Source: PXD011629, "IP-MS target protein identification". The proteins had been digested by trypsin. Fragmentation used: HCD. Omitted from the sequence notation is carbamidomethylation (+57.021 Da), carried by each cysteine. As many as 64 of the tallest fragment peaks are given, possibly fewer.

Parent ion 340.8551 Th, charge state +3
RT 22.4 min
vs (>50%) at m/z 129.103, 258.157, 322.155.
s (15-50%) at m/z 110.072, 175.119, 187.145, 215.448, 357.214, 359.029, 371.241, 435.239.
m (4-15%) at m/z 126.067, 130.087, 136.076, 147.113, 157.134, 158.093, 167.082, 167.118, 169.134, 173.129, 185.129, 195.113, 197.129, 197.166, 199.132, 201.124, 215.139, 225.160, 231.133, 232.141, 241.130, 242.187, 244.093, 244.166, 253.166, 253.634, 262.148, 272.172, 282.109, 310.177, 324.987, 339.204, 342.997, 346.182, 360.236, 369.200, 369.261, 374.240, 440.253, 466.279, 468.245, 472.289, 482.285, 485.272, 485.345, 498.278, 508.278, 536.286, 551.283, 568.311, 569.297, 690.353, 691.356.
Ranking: {"KLDQTIM(ox)R": "99%"}
Formula: C42H77N13O14S
Error: +0.1 ppm
Explained intensity: 42%
Cleavages seen: 6 of 7
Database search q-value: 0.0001
Precursor neutral mass: 1019.543 Da
Fragment ions: 175.119 y1; 322.155 y2; 435.239 y3; 536.286 y4; 242.187 b2; 357.214 b3; 485.272 b4; 158.093 y1-NH3; 258.157 y2-CH4SO; 371.241 y3-CH4SO; 472.289 y4-CH4SO; 225.160 b2-NH3; 339.204 b3-H2O; 468.245 b4-NH3; 568.311 b5-H2O; 569.297 b5-NH3